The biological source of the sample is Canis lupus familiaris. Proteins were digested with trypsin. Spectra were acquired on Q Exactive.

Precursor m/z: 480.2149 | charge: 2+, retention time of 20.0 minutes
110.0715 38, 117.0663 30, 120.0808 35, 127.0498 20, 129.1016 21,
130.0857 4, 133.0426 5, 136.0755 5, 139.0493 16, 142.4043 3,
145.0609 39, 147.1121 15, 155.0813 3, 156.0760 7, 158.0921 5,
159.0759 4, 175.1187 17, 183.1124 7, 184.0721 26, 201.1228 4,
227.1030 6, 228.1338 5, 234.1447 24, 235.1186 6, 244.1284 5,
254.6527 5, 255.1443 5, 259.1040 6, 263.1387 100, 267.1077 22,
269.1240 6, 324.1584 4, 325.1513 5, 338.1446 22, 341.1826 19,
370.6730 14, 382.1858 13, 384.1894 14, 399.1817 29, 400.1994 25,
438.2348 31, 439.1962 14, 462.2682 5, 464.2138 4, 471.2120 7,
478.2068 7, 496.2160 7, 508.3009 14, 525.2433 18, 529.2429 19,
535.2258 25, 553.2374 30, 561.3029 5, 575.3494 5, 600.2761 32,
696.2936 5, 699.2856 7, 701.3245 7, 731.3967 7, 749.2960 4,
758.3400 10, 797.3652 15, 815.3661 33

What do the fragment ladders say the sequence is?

Precursor neutral mass is 958.415 Da (m/z 480.2149, charge state 2+).

y ions, from the C-terminus, starting at water plus a proton (19.018):
y2 263.1387: +244.1209 = a gap that could be F + P, or L/I + M
y3 400.1994: +137.0607 = H
y4 529.2429: +129.0435 = E
y5 600.2761: +71.0332 = A
y6 701.3245: +101.0484 = T
y7 758.3400: +57.0155 = G
y8 815.3661: +57.0261 = G
Last y ion to MH+: 144.06 = a gap that could be G + S

With a proton (1.007) as the starting point, the b ladder from the N-terminus reads:
b2 145.0609: +144.0536 = a gap that could be G + S
b ion 259.1040: +114.0431 = a mass that would fit N, or G + G

Result: [144.0536]GGTAEH[244.1209], incomplete where a mass is shown.

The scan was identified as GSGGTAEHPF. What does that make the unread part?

GS accounts for the 144.0536 gap (calc. 144.053).
PF accounts for the 244.1209 gap (calc. 244.121).
Whole peptide: calculated 958.414 Da, measured 958.415.

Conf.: firm
Ions assigned:
y2	263.1387
b2	145.0609
imm(H)	110.0715
imm(F)	120.0808
y8	815.3661
y5	600.2761
a2	117.0663
y8-H2O^2	399.1817
b3-H2O	184.0721
y3	400.1994
EH internal	267.1077
AEH internal	338.1446
b2-H2O	127.0498
y4	529.2429
y8-H2O	797.3652
TAEH internal	439.1962
y7-H2O^2	370.6730
y3-H2O	382.1858
y7	758.3400
y6	701.3245
precursor-H2O^2	471.2120
b4	259.1040
HP internal	235.1186
GT internal	159.0759